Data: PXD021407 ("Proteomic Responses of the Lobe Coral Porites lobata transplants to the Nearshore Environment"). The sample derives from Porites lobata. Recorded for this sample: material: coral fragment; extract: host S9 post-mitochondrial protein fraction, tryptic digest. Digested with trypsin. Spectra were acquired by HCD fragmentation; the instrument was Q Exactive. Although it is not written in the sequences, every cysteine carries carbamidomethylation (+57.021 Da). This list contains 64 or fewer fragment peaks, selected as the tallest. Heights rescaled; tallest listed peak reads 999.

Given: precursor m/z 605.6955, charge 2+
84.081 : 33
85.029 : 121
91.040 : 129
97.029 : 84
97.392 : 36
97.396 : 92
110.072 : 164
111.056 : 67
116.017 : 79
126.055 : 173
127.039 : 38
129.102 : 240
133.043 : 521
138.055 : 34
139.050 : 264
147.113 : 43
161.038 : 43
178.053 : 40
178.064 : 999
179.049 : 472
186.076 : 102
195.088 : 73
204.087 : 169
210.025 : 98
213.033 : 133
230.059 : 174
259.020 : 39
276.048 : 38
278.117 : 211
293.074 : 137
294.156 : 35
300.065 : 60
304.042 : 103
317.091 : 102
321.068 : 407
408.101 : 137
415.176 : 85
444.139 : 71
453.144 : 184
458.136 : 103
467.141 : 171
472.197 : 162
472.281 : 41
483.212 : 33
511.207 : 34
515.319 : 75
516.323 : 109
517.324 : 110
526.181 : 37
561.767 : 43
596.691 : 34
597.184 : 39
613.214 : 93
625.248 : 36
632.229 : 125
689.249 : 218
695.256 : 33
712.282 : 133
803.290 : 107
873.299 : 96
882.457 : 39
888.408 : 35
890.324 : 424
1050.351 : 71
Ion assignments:
110.072	Imm-H
133.043	a1
161.038	y1-H2O
179.049	y1
195.088	internal GH
278.117	y2
293.074	a2
294.156	internal GHV
321.068	b2
408.101	b3
415.176	y3
458.136	b8-H2O++
467.141	b8++
472.197	y4
596.691	p-H2O++
597.184	p-NH3++
632.229	y5
689.249	y6
803.290	y7
873.299	y8-NH3
890.324	y8
1050.351	y9
Ranking:
  CCSNGCGHVC | very high, 99%
Theoretical neutral mass: 1209.3784 Da; Bond coverage: 9 of 9; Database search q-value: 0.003; Stretches of unproven order: none